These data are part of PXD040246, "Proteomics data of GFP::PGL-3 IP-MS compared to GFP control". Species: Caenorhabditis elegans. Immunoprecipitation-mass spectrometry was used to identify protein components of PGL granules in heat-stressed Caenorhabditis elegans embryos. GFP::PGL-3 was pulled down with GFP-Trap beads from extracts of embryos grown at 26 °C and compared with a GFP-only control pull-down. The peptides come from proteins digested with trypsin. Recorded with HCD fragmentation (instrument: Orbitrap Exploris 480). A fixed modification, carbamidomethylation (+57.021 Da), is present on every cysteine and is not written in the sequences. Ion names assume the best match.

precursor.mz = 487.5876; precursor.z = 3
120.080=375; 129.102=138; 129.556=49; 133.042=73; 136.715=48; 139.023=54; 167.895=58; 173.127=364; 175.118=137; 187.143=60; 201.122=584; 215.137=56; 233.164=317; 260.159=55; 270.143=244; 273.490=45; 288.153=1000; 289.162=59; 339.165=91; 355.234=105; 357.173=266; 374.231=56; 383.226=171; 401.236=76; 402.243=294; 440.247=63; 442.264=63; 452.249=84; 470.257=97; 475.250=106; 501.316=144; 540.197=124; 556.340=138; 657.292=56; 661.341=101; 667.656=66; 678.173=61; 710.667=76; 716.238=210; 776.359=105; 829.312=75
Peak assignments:
- y3, 402.243
- y4, 501.316
- b5, 556.340
- y1, 175.118
- y6, 776.359
- y5, 661.341
- immonium C(cam), 133.042
- b4-NH3, 440.247
- y2, 289.162
Hits:
1) KITNVEDCVLNR (confidence 0.99)
PTMs: only the fixed ones; Error: -3.0 ppm; Bonds covered: 7 of 11; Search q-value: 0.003; Observed mass: 1459.741 Da; Residues the ladder does not order: K1-V5